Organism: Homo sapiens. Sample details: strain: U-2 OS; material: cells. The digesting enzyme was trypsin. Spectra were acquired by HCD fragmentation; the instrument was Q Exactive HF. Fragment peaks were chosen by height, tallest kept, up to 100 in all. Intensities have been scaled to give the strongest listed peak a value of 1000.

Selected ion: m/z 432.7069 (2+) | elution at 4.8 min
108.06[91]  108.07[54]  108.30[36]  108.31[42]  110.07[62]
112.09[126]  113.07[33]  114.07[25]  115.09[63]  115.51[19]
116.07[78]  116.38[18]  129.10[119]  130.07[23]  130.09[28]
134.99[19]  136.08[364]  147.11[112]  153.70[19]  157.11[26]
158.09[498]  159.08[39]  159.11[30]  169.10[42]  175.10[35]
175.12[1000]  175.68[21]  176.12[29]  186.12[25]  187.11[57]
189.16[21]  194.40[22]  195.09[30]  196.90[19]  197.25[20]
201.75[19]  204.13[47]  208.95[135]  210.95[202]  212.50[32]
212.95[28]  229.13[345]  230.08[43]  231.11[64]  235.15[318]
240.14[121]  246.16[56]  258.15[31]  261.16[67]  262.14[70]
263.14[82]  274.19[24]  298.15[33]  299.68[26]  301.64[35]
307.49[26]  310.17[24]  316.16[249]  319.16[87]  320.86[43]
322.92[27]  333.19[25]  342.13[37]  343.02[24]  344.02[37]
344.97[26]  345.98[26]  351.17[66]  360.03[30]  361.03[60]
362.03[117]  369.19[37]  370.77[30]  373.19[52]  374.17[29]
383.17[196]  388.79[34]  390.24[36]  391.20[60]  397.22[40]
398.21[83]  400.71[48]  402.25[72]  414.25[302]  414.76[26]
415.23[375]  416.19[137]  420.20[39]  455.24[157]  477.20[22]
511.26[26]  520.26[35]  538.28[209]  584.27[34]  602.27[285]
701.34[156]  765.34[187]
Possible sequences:
1. VYM[Oxidation]GHGGK (0.99)
Modified residues: oxidation on M3; Precursor mass error: +3.8 ppm; Cleavages seen: 7 of 7; Source protein: Cytosolic non-specific dipeptidase (CNDP2, Q96KP4)
What each peak is: 110.07 -> Imm-H | 129.10 -> y1-H2O | 130.09 -> y1-NH3 | 136.08 -> Imm-Y | 147.11 -> y1 | 186.12 -> y2-H2O | 187.11 -> y2-NH3 | 204.13 -> y2 | 235.15 -> a2 | 261.16 -> y3 | 263.14 -> b2 | 301.64 -> y6++ | 342.13 -> internal M[Oxidation]GH | 351.17 -> y7-CH4SO++ | 383.17 -> y7++ | 398.21 -> y4 | 400.71 -> precursor-CH4SO++ | 455.24 -> y5 | 538.28 -> y6-CH4SO | 602.27 -> y6 | 701.34 -> y7-CH4SO | 765.34 -> y7